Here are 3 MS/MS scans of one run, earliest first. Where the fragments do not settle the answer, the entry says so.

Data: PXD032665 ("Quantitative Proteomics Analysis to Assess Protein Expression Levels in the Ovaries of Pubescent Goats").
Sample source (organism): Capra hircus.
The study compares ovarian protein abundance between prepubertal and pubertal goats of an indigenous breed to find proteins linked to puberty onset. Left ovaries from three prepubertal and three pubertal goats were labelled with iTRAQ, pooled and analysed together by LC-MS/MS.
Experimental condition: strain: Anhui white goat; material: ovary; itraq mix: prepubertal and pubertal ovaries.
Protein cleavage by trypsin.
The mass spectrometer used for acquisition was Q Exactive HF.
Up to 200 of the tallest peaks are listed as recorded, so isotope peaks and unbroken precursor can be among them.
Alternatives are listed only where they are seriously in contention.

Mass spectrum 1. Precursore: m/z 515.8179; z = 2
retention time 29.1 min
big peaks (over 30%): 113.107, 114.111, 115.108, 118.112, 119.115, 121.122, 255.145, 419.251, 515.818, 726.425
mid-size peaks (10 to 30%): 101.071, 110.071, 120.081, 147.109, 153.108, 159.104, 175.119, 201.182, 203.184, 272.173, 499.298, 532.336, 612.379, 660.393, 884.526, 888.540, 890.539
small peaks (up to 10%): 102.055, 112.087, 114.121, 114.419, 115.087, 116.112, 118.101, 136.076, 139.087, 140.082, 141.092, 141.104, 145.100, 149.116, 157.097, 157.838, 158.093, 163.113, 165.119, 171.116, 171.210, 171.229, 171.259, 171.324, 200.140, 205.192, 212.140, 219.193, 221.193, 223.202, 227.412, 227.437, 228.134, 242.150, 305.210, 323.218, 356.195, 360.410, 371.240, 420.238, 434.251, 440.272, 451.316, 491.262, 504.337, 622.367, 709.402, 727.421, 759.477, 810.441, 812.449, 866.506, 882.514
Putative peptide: no confident match

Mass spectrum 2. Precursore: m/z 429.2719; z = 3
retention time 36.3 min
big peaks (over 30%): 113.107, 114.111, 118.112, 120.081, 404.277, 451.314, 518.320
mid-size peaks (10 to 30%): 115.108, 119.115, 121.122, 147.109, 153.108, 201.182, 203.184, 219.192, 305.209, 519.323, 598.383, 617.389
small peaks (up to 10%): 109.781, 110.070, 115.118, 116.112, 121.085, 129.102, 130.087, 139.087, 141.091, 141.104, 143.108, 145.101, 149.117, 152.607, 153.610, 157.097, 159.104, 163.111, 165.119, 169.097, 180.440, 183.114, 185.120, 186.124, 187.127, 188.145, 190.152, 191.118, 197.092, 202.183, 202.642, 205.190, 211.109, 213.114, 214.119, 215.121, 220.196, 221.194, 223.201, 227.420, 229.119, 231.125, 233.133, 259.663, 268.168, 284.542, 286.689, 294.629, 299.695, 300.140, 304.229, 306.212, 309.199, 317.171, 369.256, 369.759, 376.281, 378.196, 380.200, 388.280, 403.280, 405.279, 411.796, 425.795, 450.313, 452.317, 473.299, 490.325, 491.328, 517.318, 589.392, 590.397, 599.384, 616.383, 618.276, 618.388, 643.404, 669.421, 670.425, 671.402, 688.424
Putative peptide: not identified

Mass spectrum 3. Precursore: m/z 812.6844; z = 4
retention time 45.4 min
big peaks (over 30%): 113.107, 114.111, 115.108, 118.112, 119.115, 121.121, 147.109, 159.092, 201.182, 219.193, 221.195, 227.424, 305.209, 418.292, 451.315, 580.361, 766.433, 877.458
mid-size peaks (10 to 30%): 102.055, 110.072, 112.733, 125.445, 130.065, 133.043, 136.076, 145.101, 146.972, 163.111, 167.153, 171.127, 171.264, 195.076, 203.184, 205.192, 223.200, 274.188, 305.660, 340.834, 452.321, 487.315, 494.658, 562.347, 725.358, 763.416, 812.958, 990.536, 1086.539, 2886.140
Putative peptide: (itraq8)-LSEENLTDNEK(itraq8)EC(cam)VIVWEK(itraq8)
Match confidence: 90%
Calculated mass: 3246.7210 Da
Matched intensity: 60%
Annotation: 451.32 y1 +K(itraq8), 580.36 y2 +E, 766.43 y3 +W, 418.29 b1 +(itraq8)-L, 763.42 b4 +SEE, 877.46 b5 +N, 990.54 b6 +L, 562.35 y2-H2O, 487.32 b2-H2O, 102.06 imm. E, 133.04 imm. C(cam), 159.09 imm. W, 305.21 cleaved tag, 113.11 reporter, 114.11 reporter, 115.11 reporter, 118.11 reporter, 119.12 reporter, 121.12 reporter, 452.32 y1 iso1